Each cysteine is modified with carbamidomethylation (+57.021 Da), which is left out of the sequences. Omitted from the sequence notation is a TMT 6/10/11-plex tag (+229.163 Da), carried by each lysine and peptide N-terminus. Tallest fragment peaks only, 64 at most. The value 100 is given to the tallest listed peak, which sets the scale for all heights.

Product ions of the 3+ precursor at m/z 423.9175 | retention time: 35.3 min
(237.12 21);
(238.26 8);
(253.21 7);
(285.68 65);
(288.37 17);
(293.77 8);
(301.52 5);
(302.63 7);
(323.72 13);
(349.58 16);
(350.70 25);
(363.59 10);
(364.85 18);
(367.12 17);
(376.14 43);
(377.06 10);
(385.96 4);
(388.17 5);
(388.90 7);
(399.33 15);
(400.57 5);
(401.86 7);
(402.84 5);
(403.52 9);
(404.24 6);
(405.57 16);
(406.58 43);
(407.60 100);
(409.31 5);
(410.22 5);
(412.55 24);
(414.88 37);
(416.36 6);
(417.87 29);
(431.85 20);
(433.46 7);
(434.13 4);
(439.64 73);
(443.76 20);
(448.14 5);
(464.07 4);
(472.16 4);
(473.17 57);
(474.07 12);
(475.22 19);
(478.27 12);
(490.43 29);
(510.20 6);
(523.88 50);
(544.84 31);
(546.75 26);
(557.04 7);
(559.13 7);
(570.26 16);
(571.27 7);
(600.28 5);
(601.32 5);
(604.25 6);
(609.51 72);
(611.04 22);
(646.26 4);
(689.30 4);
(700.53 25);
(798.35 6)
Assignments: 237.12 [y2^2], 285.68 [y3^2], 350.70 [b4^2 or y4^2], 376.14 [y1], 377.06 [y1 iso1], 399.33 [b5^2], 417.87 [parent-H2O^3], 434.13 [b2], 473.17 [y2], 474.07 [y2 iso1], 570.26 [y3]
Proposed peptide: GFHEPPK, probability 0.85
Mods: only the fixed ones
Formula: C54[13C]8H94N12[15N]2O14
Monoisotopic mass: 1268.7283 Da
Precursor error: +1.9 ppm
Explained intensity: 25%
Cleavages seen: 4 of 6
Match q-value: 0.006
Species: Mus musculus
Observed mass: 1268.731 Da
Order taken from the database: G1-F2, H3-E4

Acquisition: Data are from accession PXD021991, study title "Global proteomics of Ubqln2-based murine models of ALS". Organisms in this study: Homo sapiens and Mus musculus. The digestion used trypsin. Fragmentation: CID. Low-resolution MS/MS; allow 0.5 m/z on fragment masses.